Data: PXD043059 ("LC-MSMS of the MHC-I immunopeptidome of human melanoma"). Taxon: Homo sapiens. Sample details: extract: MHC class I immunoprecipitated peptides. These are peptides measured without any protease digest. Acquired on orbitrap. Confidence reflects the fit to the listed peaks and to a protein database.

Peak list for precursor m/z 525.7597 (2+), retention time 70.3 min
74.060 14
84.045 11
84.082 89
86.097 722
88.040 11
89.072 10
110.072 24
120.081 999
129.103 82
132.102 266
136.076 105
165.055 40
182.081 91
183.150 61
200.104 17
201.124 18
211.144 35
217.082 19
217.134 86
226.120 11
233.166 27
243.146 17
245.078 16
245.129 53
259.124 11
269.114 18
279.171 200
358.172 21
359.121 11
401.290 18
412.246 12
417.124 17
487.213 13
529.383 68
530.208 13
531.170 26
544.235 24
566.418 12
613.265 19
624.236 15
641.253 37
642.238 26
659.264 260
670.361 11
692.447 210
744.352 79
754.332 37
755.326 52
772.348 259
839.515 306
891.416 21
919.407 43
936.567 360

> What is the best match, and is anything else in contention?
- KNDEGDIFL	99%

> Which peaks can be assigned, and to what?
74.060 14 none
84.045 11 E-H2O immonium
84.082 89 K-NH3 immonium
86.097 722 L/I immonium
88.040 11 D immonium
89.072 10 none
110.072 24 none
120.081 999 F immonium
129.103 82 none
132.102 266 y1
136.076 105 none
165.055 40 none
182.081 91 none
183.150 61 none
200.104 17 none
201.124 18 none
211.144 35 none
217.082 19 internal DE-CO
217.134 86 none
226.120 11 b2-NH3
233.166 27 none
243.146 17 b2
245.078 16 internal DE
245.129 53 none
259.124 11 none
269.114 18 none
279.171 200 y2
358.172 21 b3
359.121 11 internal NDE
401.290 18 none
412.246 12 none
417.124 17 internal DEGD
487.213 13 b4
529.383 68 none
530.208 13 none
531.170 26 none
544.235 24 b5
566.418 12 none
613.265 19 none
624.236 15 none
641.253 37 b6-H2O
642.238 26 b6-NH3
659.264 260 b6
670.361 11 none
692.447 210 none
744.352 79 a7
754.332 37 b7-H2O
755.326 52 b7-NH3
772.348 259 b7
839.515 306 none
891.416 21 a8
919.407 43 b8
936.567 360 none

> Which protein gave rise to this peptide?
Cysteine-rich motor neuron 1 protein (CRIM1, Q9NZV1), residues 754 to 762.

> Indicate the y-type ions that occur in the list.
y1 and y2.